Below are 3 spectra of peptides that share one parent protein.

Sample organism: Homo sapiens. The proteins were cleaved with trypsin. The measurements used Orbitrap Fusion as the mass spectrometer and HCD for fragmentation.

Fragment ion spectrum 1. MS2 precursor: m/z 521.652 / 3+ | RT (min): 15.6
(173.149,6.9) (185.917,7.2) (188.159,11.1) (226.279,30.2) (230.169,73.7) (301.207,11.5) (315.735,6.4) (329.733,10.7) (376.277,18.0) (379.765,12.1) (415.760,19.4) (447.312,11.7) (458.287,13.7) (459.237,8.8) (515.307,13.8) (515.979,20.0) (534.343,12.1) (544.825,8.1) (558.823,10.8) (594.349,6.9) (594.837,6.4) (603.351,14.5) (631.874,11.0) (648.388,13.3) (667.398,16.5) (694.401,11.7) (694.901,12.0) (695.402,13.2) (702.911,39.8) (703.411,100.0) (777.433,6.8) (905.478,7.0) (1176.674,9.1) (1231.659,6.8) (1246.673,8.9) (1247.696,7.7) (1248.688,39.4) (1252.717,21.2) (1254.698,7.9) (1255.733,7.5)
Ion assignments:
376.277 y_1 +K(tmt)
447.312 y_2 +A
534.343 y_3 +S
648.388 y_4 +N
777.433 y_5 +E
905.478 y_6 +Q
631.874 y_7++ +K(tmt)
301.207 b_1 +(tmt)-A
329.733 b_2++ +K(tmt)
458.287 b_4++ +QE
515.307 b_5++ +N
558.823 b_6++ +S
594.349 b_7++ +A
515.979 parent-NH3+++
230.169 cleaved tag
First choice: (tmt)-AK(tmt)QENSAK(tmt)
ID confidence: 99%
Next best: -

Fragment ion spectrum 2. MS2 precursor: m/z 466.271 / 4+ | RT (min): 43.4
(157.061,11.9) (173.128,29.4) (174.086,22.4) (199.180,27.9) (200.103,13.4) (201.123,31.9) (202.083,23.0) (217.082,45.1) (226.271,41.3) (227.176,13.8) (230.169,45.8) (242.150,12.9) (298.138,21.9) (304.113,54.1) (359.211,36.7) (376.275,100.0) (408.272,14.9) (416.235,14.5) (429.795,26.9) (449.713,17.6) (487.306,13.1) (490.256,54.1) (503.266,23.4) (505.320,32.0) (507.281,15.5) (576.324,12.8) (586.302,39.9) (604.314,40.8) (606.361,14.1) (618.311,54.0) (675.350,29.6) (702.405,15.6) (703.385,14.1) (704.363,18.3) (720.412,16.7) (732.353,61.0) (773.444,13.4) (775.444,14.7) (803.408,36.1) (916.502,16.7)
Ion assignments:
376.275 y_1 +K(tmt)
505.320 y_2 +E
606.361 y_3 +T
720.412 y_4 +N
359.211 b_1 +(tmt)-E
416.235 b_2 +G
503.266 b_3 +S
604.314 b_4 +T
675.350 b_5 +A
803.408 b_6 +Q
916.502 b_7 +L
487.306 y_2-H2O
702.405 y_4-H2O
703.385 y_4-NH3
586.302 b_4-H2O
230.169 cleaved tag
First choice: (tmt)-EGSTAQLIINTEK(tmt)
ID confidence: 99%
Next best: -

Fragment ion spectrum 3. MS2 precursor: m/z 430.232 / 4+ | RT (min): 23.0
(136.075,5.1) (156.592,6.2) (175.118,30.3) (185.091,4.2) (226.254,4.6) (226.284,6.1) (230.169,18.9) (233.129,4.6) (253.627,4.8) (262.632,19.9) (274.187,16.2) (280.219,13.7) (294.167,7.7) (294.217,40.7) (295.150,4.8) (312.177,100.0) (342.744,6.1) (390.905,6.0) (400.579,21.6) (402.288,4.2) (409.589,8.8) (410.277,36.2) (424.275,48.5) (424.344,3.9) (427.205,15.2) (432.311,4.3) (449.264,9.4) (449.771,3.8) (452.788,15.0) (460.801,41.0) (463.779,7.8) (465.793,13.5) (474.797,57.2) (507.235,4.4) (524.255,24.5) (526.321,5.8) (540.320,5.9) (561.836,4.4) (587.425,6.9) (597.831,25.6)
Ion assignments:
175.118 y_1 +R
312.177 y_2 +H
156.592 y_2++
427.205 y_3 +D
524.255 y_4 +P
262.632 y_4++
587.425 b_1 +(tmt)-K(tmt)
294.217 b_1++
342.744 b_2++ +P
424.275 b_3++ +Y
474.797 b_4++ +T
540.320 b_5++ +M
597.831 b_6++ +D
294.167 y_2-H2O
295.150 y_2-NH3
507.235 y_4-NH3
253.627 y_4-H2O++
465.793 b_4-H2O++
136.075 imm(Y)
230.169 cleaved tag
First choice: (tmt)-K(tmt)PYTMDPDHR
ID confidence: 99%
Next best: -

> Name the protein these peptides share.
AP-3 complex subunit beta-1 (AP3B1, O00203).

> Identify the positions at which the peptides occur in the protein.
KPYTMDPDHR (289-298), AKQENSAK (666-673), EGSTAQLIINTEK (1064-1076).

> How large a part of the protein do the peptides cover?
They cover 31 of 1094 residues (3%).